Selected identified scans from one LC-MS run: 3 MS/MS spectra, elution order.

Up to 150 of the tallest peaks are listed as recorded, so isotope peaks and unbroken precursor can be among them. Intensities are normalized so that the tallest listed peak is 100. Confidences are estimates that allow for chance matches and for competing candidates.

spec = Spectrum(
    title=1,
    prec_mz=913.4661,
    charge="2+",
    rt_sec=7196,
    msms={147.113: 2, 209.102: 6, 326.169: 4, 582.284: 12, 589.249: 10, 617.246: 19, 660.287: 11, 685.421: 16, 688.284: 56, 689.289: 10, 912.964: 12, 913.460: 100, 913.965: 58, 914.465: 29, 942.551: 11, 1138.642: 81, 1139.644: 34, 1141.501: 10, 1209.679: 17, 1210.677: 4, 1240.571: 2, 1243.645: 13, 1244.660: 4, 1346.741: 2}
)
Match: TFC(cam)AHAPGAVEPLGSAIK
Estimated confidence: fairly confident, 90%
Molecular formula: C81H128N22O24S
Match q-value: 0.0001
Peak assignments:
m/z 913.46: p(2+)
m/z 1138.64: y12
m/z 913.97: p(2+) isotope
m/z 688.28: b6
m/z 1139.64: y12 isotope
m/z 914.47: p(2+) 2nd isotope
m/z 617.25: b5
m/z 1209.68: y13
m/z 685.42: y7
m/z 660.29: a6
m/z 589.25: a5
m/z 689.29: b6 isotope
m/z 1141.50: b11
m/z 209.10: internal-AH
m/z 326.17: internal-VEP
m/z 1210.68: y13 isotope
m/z 147.11: y1
m/z 1346.74: y14

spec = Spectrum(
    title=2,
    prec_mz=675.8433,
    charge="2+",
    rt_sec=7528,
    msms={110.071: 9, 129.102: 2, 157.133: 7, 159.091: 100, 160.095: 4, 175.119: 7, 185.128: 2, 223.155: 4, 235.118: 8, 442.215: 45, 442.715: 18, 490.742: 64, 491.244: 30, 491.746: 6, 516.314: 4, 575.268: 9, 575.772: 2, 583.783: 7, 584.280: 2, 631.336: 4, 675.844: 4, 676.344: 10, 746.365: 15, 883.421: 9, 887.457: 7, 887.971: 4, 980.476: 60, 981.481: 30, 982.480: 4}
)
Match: ALWPHDDLVER
Estimated confidence: confident, 99%
Molecular formula: C61H91N17O18
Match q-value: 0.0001
Peak assignments:
m/z 159.09: imm(W)
m/z 490.74: y8(2+)
m/z 980.48: y8
m/z 442.22: y7(2+)
m/z 491.24: y8(2+) isotope
m/z 981.48: y8 isotope
m/z 442.72: y7(2+) isotope
m/z 746.37: y6
m/z 883.42: y7
m/z 575.27: y9-17(2+)
m/z 110.07: imm(H)
m/z 235.12: internal-PH
m/z 157.13: a2
m/z 583.78: y9(2+)
m/z 175.12: y1
m/z 491.75: y8(2+) 2nd isotope
m/z 160.10: imm(W) isotope
m/z 982.48: y8 2nd isotope
m/z 631.34: y5
m/z 516.31: y4
m/z 675.84: p(2+)
m/z 575.77: y9-17(2+) isotope
m/z 185.13: b2
m/z 584.28: y9(2+) isotope

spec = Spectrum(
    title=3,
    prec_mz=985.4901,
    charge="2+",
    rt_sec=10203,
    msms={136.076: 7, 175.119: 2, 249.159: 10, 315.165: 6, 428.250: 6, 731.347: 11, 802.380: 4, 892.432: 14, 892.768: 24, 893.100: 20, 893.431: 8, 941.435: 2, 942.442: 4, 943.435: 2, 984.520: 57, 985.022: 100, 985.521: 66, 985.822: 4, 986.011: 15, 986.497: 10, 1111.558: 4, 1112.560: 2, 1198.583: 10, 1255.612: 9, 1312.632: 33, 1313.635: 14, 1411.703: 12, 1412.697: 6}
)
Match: TVNLMVGGPEGLAPEVC(cam)AR
Estimated confidence: confident, 99%
Molecular formula: C83H140N24O27S2
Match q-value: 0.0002
Peak assignments:
m/z 1312.63: y13
m/z 1313.64: y13 isotope
m/z 1411.70: y14
m/z 731.35: y6
m/z 1198.58: y11
m/z 1255.61: y12
m/z 315.17: b3
m/z 428.25: b4
m/z 1412.70: y14 isotope
m/z 802.38: y7
m/z 175.12: y1

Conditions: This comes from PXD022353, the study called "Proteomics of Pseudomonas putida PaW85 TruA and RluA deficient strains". Taxon: Pseudomonas putida KT2440. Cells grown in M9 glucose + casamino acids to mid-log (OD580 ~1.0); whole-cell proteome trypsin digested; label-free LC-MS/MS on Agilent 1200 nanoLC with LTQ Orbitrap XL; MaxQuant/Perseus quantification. Sample details: strain: PaW85 (KT2440 isogenic); material: whole cells; genotype: rluA deletion; medium: M9 glucose + casamino acids; time: mid-log phase. Digestion enzyme: trypsin. Run on LTQ Orbitrap XL.